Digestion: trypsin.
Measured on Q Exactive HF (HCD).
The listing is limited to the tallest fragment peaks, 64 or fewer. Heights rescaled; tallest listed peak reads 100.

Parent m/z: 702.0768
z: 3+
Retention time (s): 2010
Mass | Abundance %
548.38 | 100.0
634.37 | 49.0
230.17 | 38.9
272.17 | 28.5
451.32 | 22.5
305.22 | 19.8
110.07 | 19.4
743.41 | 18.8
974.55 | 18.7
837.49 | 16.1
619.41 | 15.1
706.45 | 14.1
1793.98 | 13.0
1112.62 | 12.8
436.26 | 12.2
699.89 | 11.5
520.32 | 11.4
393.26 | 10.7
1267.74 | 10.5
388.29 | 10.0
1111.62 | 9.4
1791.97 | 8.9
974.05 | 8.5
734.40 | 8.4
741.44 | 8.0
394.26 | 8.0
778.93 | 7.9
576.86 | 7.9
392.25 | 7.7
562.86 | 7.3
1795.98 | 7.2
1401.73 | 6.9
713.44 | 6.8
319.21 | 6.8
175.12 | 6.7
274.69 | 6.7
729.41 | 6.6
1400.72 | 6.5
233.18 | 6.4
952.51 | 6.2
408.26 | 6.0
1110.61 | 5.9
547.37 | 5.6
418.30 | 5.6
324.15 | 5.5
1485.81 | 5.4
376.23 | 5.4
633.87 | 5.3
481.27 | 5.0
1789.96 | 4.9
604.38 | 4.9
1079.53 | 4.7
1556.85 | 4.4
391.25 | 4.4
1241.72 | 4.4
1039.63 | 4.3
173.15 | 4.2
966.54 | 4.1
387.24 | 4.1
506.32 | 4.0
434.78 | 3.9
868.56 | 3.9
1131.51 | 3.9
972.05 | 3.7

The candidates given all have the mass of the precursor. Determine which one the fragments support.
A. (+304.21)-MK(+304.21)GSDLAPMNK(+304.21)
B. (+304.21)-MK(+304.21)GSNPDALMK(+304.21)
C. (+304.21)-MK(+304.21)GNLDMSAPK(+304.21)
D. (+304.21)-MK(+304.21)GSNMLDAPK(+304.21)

Answer: C
The matched b and y ions number 4 for A, 4 for B, 20 for C and 11 for D.

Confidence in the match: 0.99
Fragment annotation: 451.32 (y1+); 548.38 (y2+); 274.69 (y2++); 619.41 (y3+); 706.45 (y4+); 837.49 (y5+); 952.51 (y6+); 436.26 (b1+); 868.56 (b2+); 434.78 (b2++); 1039.63 (b4+); 520.32 (b4++); 576.86 (b5++); 1267.74 (b6+); 634.37 (b6++); 699.89 (b7++); 1485.81 (b8+); 743.41 (b8++); 1556.85 (b9+); 778.93 (b9++); 734.40 (b8-H2O++); 408.26 (a1+); 604.38 (internal-K(+304.21)GN); 305.22 (intact tag)